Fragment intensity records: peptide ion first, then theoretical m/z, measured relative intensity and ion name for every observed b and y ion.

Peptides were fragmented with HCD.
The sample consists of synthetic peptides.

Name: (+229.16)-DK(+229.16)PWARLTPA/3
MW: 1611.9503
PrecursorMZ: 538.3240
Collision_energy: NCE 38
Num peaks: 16
187.11 100 y2+
288.16 7 y3+
345.20 54 b1+
351.73 34 b2++
400.26 7 b3++
493.30 33 b4++
528.82 29 b5++
557.34 3 y5+
606.87 4 b6++
628.38 5 y6+
634.89 36 y9++
663.41 2 b7++
702.46 3 b2+
713.93 2 b8++
814.46 3 y7+
911.51 17 y8+

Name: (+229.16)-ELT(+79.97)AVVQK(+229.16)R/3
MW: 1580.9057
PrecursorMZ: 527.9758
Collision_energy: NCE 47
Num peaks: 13
175.12 100 y1+
266.69 5 y2++
330.72 5 y3++
359.21 82 b1+
380.26 14 y4++
429.79 9 y5++
465.31 18 y6++
472.30 25 b2+
532.38 4 y2+
660.44 6 y3+
759.50 9 y4+
858.57 9 y5+
929.61 5 y6+

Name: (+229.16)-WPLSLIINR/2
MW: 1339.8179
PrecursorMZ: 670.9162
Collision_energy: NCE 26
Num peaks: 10
175.12 15 y1+
416.25 83 b1+
513.30 7 b2+
713.42 2 b4+
715.45 2 y6+
826.50 7 b5+
925.58 100 y8+
939.59 10 b6+
1052.67 7 b7+
1166.71 10 b8+

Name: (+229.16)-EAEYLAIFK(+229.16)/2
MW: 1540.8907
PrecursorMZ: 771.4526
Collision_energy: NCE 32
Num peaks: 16
359.21 68 b1+
376.28 66 y1+
430.25 34 b2+
523.34 100 y2+
559.29 79 b3+
636.43 55 y3+
707.47 82 y4+
722.36 75 b4+
820.55 47 y5+
835.44 74 b5+
906.48 80 b6+
983.61 41 y6+
1019.56 56 b7+
1112.66 19 y7+
1166.63 19 b8+
1183.69 31 y8+

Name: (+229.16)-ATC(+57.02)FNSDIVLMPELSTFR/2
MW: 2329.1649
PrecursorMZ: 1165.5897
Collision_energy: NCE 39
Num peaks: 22
175.12 29 y1+
301.21 42 b1+
322.19 8 y2+
402.26 26 b2+
423.24 11 y3+
510.27 17 y4+
562.29 40 b3+
623.35 42 y5+
709.35 17 b4+
823.40 18 b5+
849.45 63 y7+
980.49 32 y8+
1025.46 100 b7+
1093.57 22 y9+
1138.54 53 b8+
1192.64 24 y10+
1237.61 36 b9+
1305.72 58 y11+
1350.69 30 b10+
1481.73 10 b11+
1621.83 15 y14+
1768.89 11 y15+

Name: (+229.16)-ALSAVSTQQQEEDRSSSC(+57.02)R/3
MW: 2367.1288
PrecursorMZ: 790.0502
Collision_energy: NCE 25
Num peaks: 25
175.12 9 y1+
301.21 8 b1+
376.68 100 y6++
414.29 9 b2+
434.19 14 y7++
498.71 12 y8++
501.32 3 b3+
509.21 3 y4+
572.36 6 b4+
596.25 6 y5+
671.43 9 b5+
758.46 5 b6+
849.36 7 y14++
859.51 3 b7+
886.95 6 b14++
898.90 7 y15++
934.41 6 y16++
977.93 17 y17++
987.57 6 b8+
1017.50 4 b17++
1034.47 21 y18++
1097.52 12 b18++
1372.73 5 b11+
1501.77 5 b12+
1616.80 21 b13+

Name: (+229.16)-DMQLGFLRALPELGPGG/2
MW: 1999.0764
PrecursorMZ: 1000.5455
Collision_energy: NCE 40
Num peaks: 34
133.06 2 y2+
230.11 88 y3+
287.14 39 y4+
345.20 100 b1+
400.22 13 y5+
476.24 33 b2+
595.83 20 b8++
604.30 51 b3+
626.31 17 y7+
631.35 7 b9++
687.89 8 b10++
717.38 18 b4+
736.42 3 b11++
739.40 2 y8+
774.40 26 b5+
800.94 24 b12++
857.48 5 b13++
885.99 6 b14++
921.47 24 b6+
963.03 1 b16++
966.54 4 y10+
1034.55 8 b7+
1079.62 4 y11+
1190.66 3 b8+
1226.69 3 y12+
1261.69 2 b9+
1283.71 12 y13+
1374.78 2 b10+
1396.79 8 y14+
1524.85 5 y15+
1600.87 4 b12+
1655.89 14 y16+
1713.96 1 b13+
1770.98 3 b14+

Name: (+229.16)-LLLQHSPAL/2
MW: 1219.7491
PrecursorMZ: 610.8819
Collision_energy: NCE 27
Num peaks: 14
203.14 3 y2+
300.19 100 y3+
343.25 2 b1+
387.22 21 y4+
417.77 21 b5++
456.34 3 b2+
461.29 81 b6++
509.82 9 b7++
524.28 5 y5+
545.33 44 b8++
569.42 5 b3+
697.48 15 b4+
834.54 13 b5+
921.57 39 b6+

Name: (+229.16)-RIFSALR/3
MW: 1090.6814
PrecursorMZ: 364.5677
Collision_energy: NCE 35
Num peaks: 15
175.12 100 y1+
193.64 41 b1++
250.18 3 b2++
288.20 23 y2+
323.72 6 b3++
359.24 39 y3+
367.23 35 b4++
386.27 8 b1+
402.75 30 b5++
446.27 100 y4+
459.29 10 b6++
593.34 41 y5+
706.42 22 y6+
733.46 11 b4+
804.49 9 b5+

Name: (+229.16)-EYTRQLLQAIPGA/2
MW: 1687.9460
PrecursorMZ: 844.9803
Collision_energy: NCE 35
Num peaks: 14
147.08 1 y2+
244.13 62 y3+
357.21 3 y4+
510.79 27 b6++
567.33 32 b7++
631.36 100 b8++
666.88 43 b9++
723.42 2 b10++
907.48 4 b5+
1020.57 5 b6+
1133.65 7 b7+
1261.71 4 b8+
1332.75 10 b9+
1445.83 3 b10+

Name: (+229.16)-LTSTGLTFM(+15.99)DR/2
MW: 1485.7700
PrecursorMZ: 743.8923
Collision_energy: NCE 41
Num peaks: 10
175.12 100 y1+
290.15 16 y2+
343.25 61 b1+
444.30 23 b2+
531.33 17 b3+
632.38 17 b4+
689.40 59 b5+
802.49 33 b6+
903.53 20 b7+
1050.60 3 b8+

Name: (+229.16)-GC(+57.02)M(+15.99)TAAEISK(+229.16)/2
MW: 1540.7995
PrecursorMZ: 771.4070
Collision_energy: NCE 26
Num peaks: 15
287.19 20 b1+
376.28 64 y1+
463.31 100 y2+
576.39 84 y3+
594.26 23 b3+
695.31 31 b4+
705.43 45 y4+
766.34 26 b5+
776.47 53 y5+
837.38 25 b6+
847.51 58 y6+
948.56 43 y7+
966.42 76 b7+
1079.51 55 b8+
1166.54 26 b9+

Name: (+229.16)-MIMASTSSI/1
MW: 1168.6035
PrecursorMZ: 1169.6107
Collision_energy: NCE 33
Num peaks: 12
219.13 2 y2+
306.17 1 y3+
361.21 82 b1+
407.21 1 y4+
474.29 93 b2+
605.34 100 b3+
676.37 77 b4+
696.32 2 y7+
763.40 47 b5+
864.45 26 b6+
951.48 19 b7+
1038.52 9 b8+